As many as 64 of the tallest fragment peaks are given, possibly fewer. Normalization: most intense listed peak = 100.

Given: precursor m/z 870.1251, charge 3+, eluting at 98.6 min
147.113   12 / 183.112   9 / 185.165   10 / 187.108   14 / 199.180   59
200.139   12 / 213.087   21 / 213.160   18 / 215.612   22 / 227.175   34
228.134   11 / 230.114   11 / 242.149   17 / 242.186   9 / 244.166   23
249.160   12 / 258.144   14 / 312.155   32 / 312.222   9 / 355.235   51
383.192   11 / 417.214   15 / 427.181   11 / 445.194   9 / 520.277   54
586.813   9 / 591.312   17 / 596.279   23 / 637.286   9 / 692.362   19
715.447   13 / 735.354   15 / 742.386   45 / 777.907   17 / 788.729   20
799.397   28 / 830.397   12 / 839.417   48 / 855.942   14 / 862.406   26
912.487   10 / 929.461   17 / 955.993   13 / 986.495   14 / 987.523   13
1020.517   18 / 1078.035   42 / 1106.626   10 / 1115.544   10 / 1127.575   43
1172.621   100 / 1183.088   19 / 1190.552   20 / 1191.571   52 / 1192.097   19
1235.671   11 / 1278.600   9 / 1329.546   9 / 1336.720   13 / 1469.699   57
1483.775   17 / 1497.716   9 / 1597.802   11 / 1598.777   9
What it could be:
1) LLQVDESIIKPEQEFFTAPFEK | 99%
Mods: none | Molecular formula: C122H186N26O37 | Error: +2.4 ppm | Share of listed intensity explained: 49% | Cleavages seen: 16 of 21 | Neutral mass: 2607.353 Da | Residues the ladder does not order: P11-Q13, P19-E21
Interpreted peaks: 147.11: y(1), 199.18: a(2), 200.14: int. QV-28, 227.18: b(2), 228.13: int. QV, 242.15: int. LQ, 242.19: int. IK, 258.14: y(2)-18, 355.24: b(3), 417.21: int. FTAP, 445.19: int. DESI, 520.28: y(4), 591.31: y(5), 692.36: y(6), 735.35: y(12)(2+), 799.40: y(13)(2+), 839.42: y(7), 855.94: y(14)(2+), 912.49: y(15)(2+), 955.99: y(16)(2+), 986.50: y(8), 1020.52: y(17)(2+), 1078.04: y(18)(2+), 1115.54: y(9), 1127.58: y(19)(2+), 1183.09: y(20)-17(2+), 1469.70: y(12), 1597.80: y(13)
Another precursor seems to contribute: M(+15.99)PC(+57.02)TEDYLSLILNR, 2+, precursor 870.92. Ions: 715.45: y(6), 1106.63: y(9), 1235.67: y(10), 1336.72: y(11)

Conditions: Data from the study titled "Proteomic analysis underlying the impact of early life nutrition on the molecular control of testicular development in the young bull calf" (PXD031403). The sample was obtained from Bos taurus. Recorded for this sample: material: testes parenchyma. Protease for the digest: trypsin. Instrument: Q Exactive; fragmentation: HCD.